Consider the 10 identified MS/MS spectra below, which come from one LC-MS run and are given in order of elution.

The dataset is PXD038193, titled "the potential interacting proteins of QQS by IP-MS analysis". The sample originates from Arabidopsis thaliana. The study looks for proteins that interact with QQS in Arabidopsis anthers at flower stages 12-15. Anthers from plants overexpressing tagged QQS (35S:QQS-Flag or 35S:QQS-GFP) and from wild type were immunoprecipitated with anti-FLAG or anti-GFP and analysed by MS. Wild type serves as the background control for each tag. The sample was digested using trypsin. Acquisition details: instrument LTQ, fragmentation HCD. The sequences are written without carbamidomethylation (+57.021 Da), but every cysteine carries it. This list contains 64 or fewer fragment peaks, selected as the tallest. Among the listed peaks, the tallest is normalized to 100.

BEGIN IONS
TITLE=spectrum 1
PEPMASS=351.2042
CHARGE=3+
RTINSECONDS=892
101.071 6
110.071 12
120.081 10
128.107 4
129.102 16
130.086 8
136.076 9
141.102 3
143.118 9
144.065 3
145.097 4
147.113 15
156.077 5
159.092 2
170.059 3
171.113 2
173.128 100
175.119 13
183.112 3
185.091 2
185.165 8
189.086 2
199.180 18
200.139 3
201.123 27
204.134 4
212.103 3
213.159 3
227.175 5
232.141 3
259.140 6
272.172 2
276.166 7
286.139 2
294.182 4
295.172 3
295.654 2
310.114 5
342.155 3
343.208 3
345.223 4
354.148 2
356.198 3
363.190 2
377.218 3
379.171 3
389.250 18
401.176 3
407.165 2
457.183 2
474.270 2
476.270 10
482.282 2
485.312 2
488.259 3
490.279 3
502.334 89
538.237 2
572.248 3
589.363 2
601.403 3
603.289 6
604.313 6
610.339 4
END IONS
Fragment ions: 175.119 -> y1, 232.141 -> y2, 345.223 -> y3, 482.282 -> y4, 610.339 -> y6, 356.198 -> y7^2, 227.175 -> b2, 199.180 -> a2, 110.071 -> immonium H
Peptide: LLNTGAHLGR, 90%
Precursor error: -2.5 ppm
Explained intensity: 12%
Source protein: Small ribosomal subunit protein uS2m (RPS2, Q9GCB9)
Taxon: Arabidopsis thaliana

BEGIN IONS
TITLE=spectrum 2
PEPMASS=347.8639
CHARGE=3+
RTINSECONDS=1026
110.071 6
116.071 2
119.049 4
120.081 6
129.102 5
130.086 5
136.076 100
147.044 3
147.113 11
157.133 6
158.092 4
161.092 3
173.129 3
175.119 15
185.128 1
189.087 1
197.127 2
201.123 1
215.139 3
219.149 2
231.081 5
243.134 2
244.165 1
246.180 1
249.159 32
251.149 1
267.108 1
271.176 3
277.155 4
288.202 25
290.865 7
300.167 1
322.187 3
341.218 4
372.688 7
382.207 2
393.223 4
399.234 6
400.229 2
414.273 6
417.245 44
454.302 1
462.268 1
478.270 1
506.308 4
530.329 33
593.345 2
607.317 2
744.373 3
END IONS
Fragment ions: 147.113 -> y1, 246.180 -> y2, 478.270 -> y4, 607.317 -> y5, 744.373 -> y6, 372.688 -> y6^2, 185.128 -> b2, 129.102 -> y1-H2O, 130.086 -> y1-NH3, 157.133 -> a2, 110.071 -> immonium H
Peptide: IAIHETMVK, 90%
Precursor error: +1.0 ppm
Explained intensity: 13%

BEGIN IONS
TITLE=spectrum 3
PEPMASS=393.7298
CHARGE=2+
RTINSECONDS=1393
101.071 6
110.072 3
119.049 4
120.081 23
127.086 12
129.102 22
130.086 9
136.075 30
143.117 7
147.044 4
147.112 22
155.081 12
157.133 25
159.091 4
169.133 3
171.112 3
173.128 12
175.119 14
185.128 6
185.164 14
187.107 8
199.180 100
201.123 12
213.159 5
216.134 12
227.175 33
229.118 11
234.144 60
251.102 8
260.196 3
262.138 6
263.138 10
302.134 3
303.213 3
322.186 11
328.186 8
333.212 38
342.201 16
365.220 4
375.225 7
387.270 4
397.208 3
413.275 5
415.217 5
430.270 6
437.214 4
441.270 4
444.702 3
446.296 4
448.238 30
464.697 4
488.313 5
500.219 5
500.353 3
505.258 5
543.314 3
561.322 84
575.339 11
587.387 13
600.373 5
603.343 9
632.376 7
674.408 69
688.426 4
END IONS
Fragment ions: 147.112 -> y1, 234.144 -> y2, 333.212 -> y3, 446.296 -> y4, 632.376 -> y5, 365.220 -> y6^2, 155.081 -> b2, 129.102 -> y1-H2O, 130.086 -> y1-NH3, 216.134 -> y2-H2O, 127.086 -> a2, 159.091 -> immonium W
Peptide: GPWLVSK, 99%
Precursor error: +1.9 ppm
Explained intensity: 23%

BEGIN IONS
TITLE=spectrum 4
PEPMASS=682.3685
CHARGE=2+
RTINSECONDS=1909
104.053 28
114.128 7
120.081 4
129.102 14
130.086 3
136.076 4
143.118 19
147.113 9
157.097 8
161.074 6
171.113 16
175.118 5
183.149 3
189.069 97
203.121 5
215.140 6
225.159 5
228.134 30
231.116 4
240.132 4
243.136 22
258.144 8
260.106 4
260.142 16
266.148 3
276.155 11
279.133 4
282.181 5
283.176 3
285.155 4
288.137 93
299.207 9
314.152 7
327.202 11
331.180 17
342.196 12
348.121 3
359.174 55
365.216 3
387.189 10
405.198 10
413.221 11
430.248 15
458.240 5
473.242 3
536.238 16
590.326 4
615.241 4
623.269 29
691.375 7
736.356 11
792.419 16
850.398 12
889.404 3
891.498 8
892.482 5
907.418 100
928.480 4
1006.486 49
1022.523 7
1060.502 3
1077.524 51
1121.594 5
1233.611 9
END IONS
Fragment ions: 175.118 -> y1, 590.326 -> y6, 691.375 -> y7, 792.419 -> y8, 891.498 -> y9, 1022.523 -> y10, 1121.594 -> y11, 243.136 -> b2, 342.196 -> b3, 473.242 -> b4, 1233.611 -> y12-NH3, 215.140 -> a2, 104.053 -> immonium M
Peptide: IEVMVTTGGTSLR, 90%
Precursor error: +3.5 ppm
Explained intensity: 14%

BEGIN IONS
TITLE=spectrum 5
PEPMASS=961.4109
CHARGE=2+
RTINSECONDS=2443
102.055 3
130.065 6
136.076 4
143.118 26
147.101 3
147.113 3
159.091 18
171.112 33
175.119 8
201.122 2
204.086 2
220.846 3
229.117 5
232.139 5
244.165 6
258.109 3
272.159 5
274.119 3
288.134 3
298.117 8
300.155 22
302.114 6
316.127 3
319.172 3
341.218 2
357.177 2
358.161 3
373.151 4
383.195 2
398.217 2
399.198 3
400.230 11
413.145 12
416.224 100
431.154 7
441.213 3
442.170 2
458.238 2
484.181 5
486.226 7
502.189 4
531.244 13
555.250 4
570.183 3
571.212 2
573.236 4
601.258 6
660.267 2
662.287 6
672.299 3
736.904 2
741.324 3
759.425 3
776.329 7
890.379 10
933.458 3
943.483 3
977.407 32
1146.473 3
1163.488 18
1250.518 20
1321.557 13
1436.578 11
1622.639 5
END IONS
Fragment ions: 175.119 -> y1, 232.139 -> y2, 319.172 -> y3, 416.224 -> y4, 531.244 -> y5, 662.287 -> y6, 776.329 -> y7, 890.379 -> y8, 977.407 -> y9, 1163.488 -> y10, 1250.518 -> y11, 1321.557 -> y12, 1436.578 -> y13, 171.112 -> b2, 300.155 -> b3, 601.258 -> b5, 672.299 -> b6, 1146.473 -> b10, 398.217 -> y4-H2O, 399.198 -> y4-NH3, 573.236 -> y10-H2O^2, 741.324 -> b7-H2O, 143.118 -> a2, 272.159 -> a3, 201.122 -> internal VE-CO, 229.117 -> internal VE, 274.119 -> internal SW, 288.134 -> internal EW-CO, 298.117 -> internal EW-H2O, 302.114 -> internal WD, 316.127 -> internal EW, 373.151 -> internal WDA, 413.145 -> internal EWD-H2O, 431.154 -> internal EWD, 502.189 -> internal EWDA, 102.055 -> immonium E, 159.091 -> immonium W
Peptide: AVEWDASWSNNMDPSGR, 99%
Precursor error: +0.6 ppm
Explained intensity: 82%

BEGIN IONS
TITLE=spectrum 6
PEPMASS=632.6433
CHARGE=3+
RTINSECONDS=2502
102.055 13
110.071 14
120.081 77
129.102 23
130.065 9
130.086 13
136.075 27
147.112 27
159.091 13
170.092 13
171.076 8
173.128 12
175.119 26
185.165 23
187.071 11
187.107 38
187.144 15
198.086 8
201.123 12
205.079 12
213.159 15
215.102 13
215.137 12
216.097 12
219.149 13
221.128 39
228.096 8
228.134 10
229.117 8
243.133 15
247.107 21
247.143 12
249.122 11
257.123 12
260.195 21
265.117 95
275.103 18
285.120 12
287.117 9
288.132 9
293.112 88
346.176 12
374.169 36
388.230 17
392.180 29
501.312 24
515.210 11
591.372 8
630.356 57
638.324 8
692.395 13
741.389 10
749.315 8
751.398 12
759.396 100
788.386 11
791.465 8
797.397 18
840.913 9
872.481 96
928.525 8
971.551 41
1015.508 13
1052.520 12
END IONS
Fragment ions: 147.112 -> y1, 260.195 -> y2, 692.395 -> y6, 791.465 -> y7, 928.525 -> y8, 797.397 -> y15^2, 840.913 -> y16^2, 216.097 -> b3, 129.102 -> y1-H2O, 130.086 -> y1-NH3, 788.386 -> y15-H2O^2, 198.086 -> b3-H2O, 285.120 -> b4-H2O, 102.055 -> immonium E, 110.071 -> immonium H, 120.081 -> immonium F
Peptide: GGTSGSSSAFEHVFVGEIK, 90%
Precursor error: +1.0 ppm
Explained intensity: 20%

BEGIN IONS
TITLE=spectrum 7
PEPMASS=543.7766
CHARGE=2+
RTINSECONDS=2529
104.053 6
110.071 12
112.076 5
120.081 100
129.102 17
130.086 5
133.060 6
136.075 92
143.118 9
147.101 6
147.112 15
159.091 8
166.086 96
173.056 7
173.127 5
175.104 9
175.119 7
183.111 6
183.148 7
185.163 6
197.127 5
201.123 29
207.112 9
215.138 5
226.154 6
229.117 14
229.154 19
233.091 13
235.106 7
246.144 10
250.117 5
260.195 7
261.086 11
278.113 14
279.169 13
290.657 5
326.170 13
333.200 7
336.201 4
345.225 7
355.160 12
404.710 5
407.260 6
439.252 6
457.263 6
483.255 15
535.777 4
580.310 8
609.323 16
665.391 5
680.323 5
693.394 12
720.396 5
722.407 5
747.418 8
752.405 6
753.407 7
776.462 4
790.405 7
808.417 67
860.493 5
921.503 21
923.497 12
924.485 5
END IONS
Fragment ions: 147.112 -> y1, 260.195 -> y2, 407.260 -> y3, 609.323 -> y5, 722.407 -> y6, 278.113 -> b2, 129.102 -> y1-H2O, 130.086 -> y1-NH3, 261.086 -> b2-NH3, 250.117 -> a2, 120.081 -> immonium F, 136.075 -> immonium Y
Peptide: YNSLSDFLK, 99%
Precursor error: -0.6 ppm
Explained intensity: 33%

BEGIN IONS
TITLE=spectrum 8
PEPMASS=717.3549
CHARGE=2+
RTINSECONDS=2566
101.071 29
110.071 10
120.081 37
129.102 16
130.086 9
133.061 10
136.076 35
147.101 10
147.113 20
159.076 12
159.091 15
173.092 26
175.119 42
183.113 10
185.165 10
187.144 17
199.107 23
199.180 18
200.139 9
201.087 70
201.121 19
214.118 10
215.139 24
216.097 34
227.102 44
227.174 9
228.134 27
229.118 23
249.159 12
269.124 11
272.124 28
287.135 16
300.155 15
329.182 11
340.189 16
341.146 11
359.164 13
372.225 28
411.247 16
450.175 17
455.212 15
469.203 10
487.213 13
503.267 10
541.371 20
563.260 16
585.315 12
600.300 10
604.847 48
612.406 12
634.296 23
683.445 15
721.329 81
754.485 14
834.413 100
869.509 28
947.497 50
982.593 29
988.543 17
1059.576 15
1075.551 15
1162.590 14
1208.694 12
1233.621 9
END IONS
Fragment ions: 175.119 -> y1, 450.175 -> y3, 563.260 -> y4, 634.296 -> y5, 721.329 -> y6, 834.413 -> y7, 947.497 -> y8, 1075.551 -> y9, 1162.590 -> y10, 1233.621 -> y11, 201.087 -> b2, 272.124 -> b3, 487.213 -> b5, 600.300 -> b6, 341.146 -> b4-H2O, 469.203 -> b5-H2O, 173.092 -> a2, 269.124 -> internal ASQ-H2O, 287.135 -> internal ASQ, 329.182 -> internal SQI, 101.071 -> immonium Q
Peptide: AEASQIISALCDR, 99%
Precursor error: -1.9 ppm
Explained intensity: 43%

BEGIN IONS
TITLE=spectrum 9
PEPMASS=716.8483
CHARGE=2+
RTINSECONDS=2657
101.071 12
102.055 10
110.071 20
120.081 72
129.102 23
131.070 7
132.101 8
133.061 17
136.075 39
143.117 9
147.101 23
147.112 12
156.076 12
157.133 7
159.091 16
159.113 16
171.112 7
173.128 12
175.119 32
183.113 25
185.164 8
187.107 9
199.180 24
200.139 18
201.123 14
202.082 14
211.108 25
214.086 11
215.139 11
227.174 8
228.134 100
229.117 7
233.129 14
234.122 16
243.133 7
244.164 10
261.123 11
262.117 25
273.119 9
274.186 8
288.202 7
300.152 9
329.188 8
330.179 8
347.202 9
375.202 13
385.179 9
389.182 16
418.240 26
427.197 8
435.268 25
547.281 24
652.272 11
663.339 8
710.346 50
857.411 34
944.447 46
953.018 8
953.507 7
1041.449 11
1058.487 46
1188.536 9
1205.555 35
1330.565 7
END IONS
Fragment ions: 175.119 -> y1, 347.202 -> y3, 418.240 -> y4, 547.281 -> y5, 710.346 -> y6, 857.411 -> y7, 944.447 -> y8, 1058.487 -> y9, 1205.555 -> y10, 228.134 -> b2, 375.202 -> b3, 330.179 -> y3-NH3, 1188.536 -> y10-NH3, 211.108 -> b2-NH3, 200.139 -> a2, 202.082 -> internal NS, 234.122 -> internal NF-CO, 262.117 -> internal NF, 102.055 -> immonium E, 120.081 -> immonium F, 136.075 -> immonium Y
Peptide: LNFNSFYEATAR, 99%
Precursor error: +2.6 ppm
Explained intensity: 56%
Source protein: Gamma-tubulin complex component 4 (GCP4, Q9M350)
Taxon: Arabidopsis thaliana

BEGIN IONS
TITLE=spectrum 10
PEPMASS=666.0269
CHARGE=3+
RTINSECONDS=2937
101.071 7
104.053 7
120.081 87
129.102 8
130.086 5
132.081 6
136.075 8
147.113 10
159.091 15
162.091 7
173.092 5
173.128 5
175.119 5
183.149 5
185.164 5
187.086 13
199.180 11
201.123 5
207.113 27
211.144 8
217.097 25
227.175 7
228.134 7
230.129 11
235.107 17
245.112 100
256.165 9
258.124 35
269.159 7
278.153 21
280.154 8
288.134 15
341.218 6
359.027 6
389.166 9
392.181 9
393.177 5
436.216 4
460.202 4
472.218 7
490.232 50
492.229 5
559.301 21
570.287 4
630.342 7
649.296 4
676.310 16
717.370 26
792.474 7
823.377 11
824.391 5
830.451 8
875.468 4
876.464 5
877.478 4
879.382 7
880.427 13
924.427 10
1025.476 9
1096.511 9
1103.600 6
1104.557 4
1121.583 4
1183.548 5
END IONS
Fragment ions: 175.119 -> y1, 559.301 -> y5, 280.154 -> y5^2, 630.342 -> y6, 717.370 -> y7, 830.451 -> y8, 256.165 -> b3, 104.053 -> immonium M
Peptide: AAILNNPSSLNALSAPMVGR, 90%
Precursor error: +0.9 ppm
Explained intensity: 11%
Likely co-fragmented peptide: FSATTFWPDMK, 2+, precursor 665.81. Ions: 147.113 -> y1, 235.107 -> b2, 278.153 -> y2, 393.177 -> y3, 490.232 -> y4, 676.310 -> y5, 823.377 -> y6, 924.427 -> y7, 1025.476 -> y8, 1096.511 -> y9, 1183.548 -> y10